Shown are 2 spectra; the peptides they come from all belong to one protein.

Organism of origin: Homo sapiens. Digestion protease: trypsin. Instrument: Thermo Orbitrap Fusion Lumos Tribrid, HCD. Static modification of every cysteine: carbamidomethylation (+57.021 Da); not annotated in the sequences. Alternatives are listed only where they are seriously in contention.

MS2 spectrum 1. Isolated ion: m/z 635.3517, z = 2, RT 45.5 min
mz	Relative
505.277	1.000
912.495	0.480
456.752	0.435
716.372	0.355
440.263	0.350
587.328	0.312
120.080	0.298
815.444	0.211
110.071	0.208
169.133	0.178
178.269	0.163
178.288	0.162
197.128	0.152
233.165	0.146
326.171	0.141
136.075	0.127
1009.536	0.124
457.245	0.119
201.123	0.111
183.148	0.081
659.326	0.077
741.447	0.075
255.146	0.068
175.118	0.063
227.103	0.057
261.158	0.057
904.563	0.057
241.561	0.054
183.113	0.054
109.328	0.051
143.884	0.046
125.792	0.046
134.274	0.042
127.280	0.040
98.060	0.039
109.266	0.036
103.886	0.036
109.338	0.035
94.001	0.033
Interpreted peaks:
  175.118 y_1 +R
  440.263 y_4 +PAP
  587.328 y_5 +F
  716.372 y_6 +E
  815.444 y_7 +V
  912.495 y_8 +P
  456.752 y_8(2+)
  1009.536 y_9 +P
  505.277 y_9(2+)
  261.158 b_2 +LF
  255.146 y_2-NH3
  233.165 a_2
  169.133 internal-PV-CO
  197.128 internal-PV
  326.171 internal-PVE
  120.080 F immonium
Match: LFPPVEFPAPR (almost certain)

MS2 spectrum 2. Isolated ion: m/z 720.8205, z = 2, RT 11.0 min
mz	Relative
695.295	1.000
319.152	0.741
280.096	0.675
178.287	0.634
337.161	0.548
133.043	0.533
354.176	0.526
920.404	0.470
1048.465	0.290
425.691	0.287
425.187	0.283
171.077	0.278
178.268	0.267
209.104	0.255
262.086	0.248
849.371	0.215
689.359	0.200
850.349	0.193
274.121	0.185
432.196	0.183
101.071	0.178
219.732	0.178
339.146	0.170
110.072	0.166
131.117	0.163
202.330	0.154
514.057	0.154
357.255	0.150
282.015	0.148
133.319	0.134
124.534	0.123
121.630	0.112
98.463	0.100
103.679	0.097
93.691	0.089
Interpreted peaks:
  280.096 y_2 +CT
  209.104 b_2 +HA
  337.161 b_3 +Q
  695.295 b_6 +PTC
  849.371 b_8 +PG
  425.187 b_8(2+)
  920.404 b_9 +A
  1048.465 b_10 +Q
  262.086 y_2-H2O
  319.152 b_3-H2O
  339.146 b_6-H2O(2+)
  274.121 internal-LC
  354.176 internal-PGAQ
  101.071 Q immonium
  110.072 H immonium
  133.043 C(cam) immonium
  425.691 b_8(2+) isotope
Match: HAQPTCPGAQLCT (almost certain)

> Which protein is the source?
Fatty acid synthase (FASN, P49327).